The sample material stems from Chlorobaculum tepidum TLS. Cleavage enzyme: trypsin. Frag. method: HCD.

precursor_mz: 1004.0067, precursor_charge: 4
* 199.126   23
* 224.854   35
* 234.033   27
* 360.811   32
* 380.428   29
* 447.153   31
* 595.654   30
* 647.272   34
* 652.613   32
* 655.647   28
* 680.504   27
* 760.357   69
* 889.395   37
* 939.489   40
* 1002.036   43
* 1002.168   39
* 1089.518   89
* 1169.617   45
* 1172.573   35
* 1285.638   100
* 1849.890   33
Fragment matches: 647.272 [y(5)], 760.357 [y(6)], 889.395 [y(7)], 1089.518 [y(9)], 1285.638 [y(11)], 1169.617 [b(11)]
Call: VVENGQVTDKVVMLSAEDEENKITVPVSIELDENNR [60%]
Observed mass: 4011.998 Da